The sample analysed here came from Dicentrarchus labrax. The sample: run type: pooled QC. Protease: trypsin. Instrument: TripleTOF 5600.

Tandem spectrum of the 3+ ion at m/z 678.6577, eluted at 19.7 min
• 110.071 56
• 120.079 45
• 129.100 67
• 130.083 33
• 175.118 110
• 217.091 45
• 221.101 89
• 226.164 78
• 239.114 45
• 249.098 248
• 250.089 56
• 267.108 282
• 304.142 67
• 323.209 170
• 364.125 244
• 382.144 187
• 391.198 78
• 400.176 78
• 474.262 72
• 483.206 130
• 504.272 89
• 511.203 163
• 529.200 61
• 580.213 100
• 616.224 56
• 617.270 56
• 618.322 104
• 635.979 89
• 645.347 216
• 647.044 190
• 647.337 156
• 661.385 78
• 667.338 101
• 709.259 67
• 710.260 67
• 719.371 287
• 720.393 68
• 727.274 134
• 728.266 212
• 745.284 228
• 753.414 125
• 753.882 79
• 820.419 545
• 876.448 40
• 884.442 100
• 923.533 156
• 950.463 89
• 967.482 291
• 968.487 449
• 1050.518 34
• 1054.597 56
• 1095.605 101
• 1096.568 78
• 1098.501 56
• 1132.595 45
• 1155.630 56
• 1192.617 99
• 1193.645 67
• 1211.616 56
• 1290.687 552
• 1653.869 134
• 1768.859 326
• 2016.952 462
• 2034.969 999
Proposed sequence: EHDFSEPPKFTTNLTDR (secure, 99%)
Formula: C89H132N24O31
Theoretical neutral mass: 2032.9490 Da
Intensity explained: 39%
Bonds covered: 12 of 16
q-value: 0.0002
Observed mass: 2032.951 Da
Order not fixed by the main ion series: E1-H2, D3-F4, P8-K9, T15-D16
Labelled peaks:
• 110.071 56 imm H
• 120.079 45 imm F
• 129.100 67 none
• 130.083 33 none
• 175.118 110 y1
• 217.091 45 none
• 221.101 89 none
• 226.164 78 none
• 239.114 45 a2
• 249.098 248 b2-H2O
• 250.089 56 none
• 267.108 282 b2
• 304.142 67 none
• 323.209 170 PPK internal
• 364.125 244 b3-H2O
• 382.144 187 none
• 391.198 78 y3
• 400.176 78 none
• 474.262 72 none
• 483.206 130 none
• 504.272 89 y4
• 511.203 163 b4-H2O
• 529.200 61 b4
• 580.213 100 none
• 616.224 56 b5
• 617.270 56 none
• 618.322 104 y5
• 635.979 89 none
• 645.347 216 y11^2
• 647.044 190 none
• 647.337 156 none
• 661.385 78 none
• 667.338 101 none
• 709.259 67 none
• 710.260 67 none
• 719.371 287 y6
• 720.393 68 none
• 727.274 134 b6-H2O
• 728.266 212 none
• 745.284 228 b6
• 753.414 125 none
• 753.882 79 none
• 820.419 545 y7
• 876.448 40 none
• 884.442 100 y15^2
• 923.533 156 none
• 950.463 89 y8-NH3
• 967.482 291 y8
• 968.487 449 none
• 1050.518 34 none
• 1054.597 56 none
• 1095.605 101 none
• 1096.568 78 none
• 1098.501 56 none
• 1132.595 45 none
• 1155.630 56 none
• 1192.617 99 y10
• 1193.645 67 none
• 1211.616 56 none
• 1290.687 552 none
• 1653.869 134 none
• 1768.859 326 none
• 2016.952 462 none
• 2034.969 999 none